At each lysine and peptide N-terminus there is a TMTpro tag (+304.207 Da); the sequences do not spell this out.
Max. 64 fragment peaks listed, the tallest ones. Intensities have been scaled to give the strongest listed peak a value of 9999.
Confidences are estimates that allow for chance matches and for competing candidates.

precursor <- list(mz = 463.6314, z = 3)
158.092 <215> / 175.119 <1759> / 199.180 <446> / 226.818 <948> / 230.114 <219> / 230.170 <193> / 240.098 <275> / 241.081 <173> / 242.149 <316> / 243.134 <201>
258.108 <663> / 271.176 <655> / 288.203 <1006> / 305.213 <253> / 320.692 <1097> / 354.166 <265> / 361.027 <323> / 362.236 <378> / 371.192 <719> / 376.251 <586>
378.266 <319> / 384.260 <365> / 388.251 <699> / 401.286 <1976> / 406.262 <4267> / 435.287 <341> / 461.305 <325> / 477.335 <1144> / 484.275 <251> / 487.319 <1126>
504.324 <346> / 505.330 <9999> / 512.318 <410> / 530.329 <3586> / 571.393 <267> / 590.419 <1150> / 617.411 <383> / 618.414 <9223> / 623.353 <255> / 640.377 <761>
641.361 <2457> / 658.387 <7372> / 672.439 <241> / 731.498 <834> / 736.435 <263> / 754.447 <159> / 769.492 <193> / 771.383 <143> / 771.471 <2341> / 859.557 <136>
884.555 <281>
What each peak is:
y1 175.119
y2 288.203
y3 401.286
y4 530.329
y5 658.387
y6 771.471
y7 884.555
b1 406.262
b2 505.330
b3 618.414
b4 731.498
b5 859.557
y1-NH3 158.092
y2-NH3 271.176
y3-NH3 384.260
y4-H2O 512.318
y5-H2O 640.377
y5-NH3 641.361
y5-H2O^2 320.692
y6-NH3 754.447
b2-H2O 487.319
a1 378.266
a2 477.335
a3 590.419
int QE-CO 230.114
int QE-H2O 240.098
int IQ 242.149
int EL 243.134
int QE 258.108
int IQE 371.192
int LIQE 484.275
intact tag 305.213
Candidates:
1. TVLIQELIR (almost certain, 99%)
Explained intensity: 89%
Cleavages seen: 8 of 8
From protein: ATP synthase subunit beta (atpD, Q6MGM7)
Residues: 162-170
Organism: Bdellovibrio bacteriovorus
Order taken from the database: none

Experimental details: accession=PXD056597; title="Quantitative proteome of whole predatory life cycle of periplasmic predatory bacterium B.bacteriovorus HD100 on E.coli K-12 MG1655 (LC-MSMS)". Taxonomy: Bdellovibrio bacteriovorus HD100. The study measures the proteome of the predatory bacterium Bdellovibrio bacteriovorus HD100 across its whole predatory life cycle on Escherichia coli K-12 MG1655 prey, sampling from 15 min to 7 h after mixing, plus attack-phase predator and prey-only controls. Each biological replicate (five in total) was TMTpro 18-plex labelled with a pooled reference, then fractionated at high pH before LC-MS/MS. Recorded for this sample: strain: HD100 and K-12 MG1655; material: cell pellet; genotype: wild type; medium: Ca/HEPES buffer. Digest: trypsin. Acquired on Orbitrap Fusion Lumos.